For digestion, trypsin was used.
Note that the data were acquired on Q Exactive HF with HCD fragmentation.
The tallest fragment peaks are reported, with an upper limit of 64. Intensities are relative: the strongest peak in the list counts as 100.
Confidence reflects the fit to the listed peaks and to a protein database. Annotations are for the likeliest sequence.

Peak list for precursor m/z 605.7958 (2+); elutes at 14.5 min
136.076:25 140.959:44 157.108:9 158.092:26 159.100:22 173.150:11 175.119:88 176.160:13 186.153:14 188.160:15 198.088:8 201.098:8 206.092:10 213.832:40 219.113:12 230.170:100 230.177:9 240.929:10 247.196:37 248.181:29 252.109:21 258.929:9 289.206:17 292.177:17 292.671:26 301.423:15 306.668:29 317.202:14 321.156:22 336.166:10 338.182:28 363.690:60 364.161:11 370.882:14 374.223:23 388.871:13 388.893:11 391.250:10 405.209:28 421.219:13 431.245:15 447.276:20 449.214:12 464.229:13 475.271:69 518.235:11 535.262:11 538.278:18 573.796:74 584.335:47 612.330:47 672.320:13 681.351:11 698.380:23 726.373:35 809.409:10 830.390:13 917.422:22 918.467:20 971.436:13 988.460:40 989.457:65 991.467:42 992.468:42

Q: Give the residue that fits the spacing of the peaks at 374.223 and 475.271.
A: The distance between the peaks is 101.048, which fits the residue mass of threonine (T), 101.048.

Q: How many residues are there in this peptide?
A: A total of 8 residues.

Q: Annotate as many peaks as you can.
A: 175.119 = y1, 338.182 = y2, 317.202 = b1, 374.223 = b2, 475.271 = b3, 612.330 = b4, 306.668 = b4^2, 726.373 = b5, 363.690 = b5^2, 157.108 = y1-18, 158.092 = y1-17, 321.156 = y2-17, 421.219 = y3-64, 535.262 = y4-64, 672.320 = y5-64, 830.390 = y7-64, 809.409 = b6-64, 289.206 = a1, 447.276 = a3, 584.335 = a4, 698.380 = a5, 573.796 = p-64^2, 136.076 = imm(Y), 230.170 = cleaved tag

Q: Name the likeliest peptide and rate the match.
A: [TMT6plex]-SGTHNM[Oxidation]YR, firm, 99%

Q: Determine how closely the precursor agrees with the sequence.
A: Calculation gives m/z 605.7954, hence an error of +0.6 ppm.

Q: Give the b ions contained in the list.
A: b1, b2, b3, b4 and b5.

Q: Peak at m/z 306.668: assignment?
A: At m/z 306.668: b4^2, corresponding to the first 4 residues (SGTH), charge 2+.